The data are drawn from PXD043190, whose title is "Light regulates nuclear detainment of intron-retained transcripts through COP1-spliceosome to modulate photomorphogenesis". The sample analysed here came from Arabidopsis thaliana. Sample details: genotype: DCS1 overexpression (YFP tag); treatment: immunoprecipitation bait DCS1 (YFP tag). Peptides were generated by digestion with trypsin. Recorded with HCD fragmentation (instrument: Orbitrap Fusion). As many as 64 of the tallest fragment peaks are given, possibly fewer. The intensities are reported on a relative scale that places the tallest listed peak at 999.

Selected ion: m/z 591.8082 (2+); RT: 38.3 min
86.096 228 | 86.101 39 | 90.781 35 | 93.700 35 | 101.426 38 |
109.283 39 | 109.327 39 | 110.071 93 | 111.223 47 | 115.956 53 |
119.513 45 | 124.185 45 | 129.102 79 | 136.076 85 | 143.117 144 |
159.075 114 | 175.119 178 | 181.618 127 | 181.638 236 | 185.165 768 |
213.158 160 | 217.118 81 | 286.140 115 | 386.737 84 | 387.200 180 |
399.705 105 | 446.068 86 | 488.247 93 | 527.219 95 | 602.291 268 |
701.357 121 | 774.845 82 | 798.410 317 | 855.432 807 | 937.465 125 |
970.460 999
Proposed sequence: VLDGPVNTPDR, 0.99
Chemical formula: C50H83N15O18; Error: -1.9 ppm; Explained intensity: 70%; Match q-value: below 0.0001; Neutral mass: 1181.602 Da; Stretches of unproven order: V1-L2, P9-D10
Annotation:
86.096 228 [imm(L/I)] | 86.101 39 [?] | 90.781 35 [?] | 93.700 35 [?] | 101.426 38 [?] |
109.283 39 [?] | 109.327 39 [?] | 110.071 93 [?] | 111.223 47 [?] | 115.956 53 [?] |
119.513 45 [?] | 124.185 45 [?] | 129.102 79 [?] | 136.076 85 [?] | 143.117 144 [?] |
159.075 114 [?] | 175.119 178 [y1] | 181.618 127 [?] | 181.638 236 [?] | 185.165 768 [a2] |
213.158 160 [b2] | 217.118 81 [?] | 286.140 115 [internal-LDG] | 386.737 84 [?] | 387.200 180 [y3] |
399.705 105 [y7(2+)] | 446.068 86 [?] | 488.247 93 [y4] | 527.219 95 [?] | 602.291 268 [y5] |
701.357 121 [y6] | 774.845 82 [?] | 798.410 317 [y7] | 855.432 807 [y8] | 937.465 125 [?] |
970.460 999 [y9]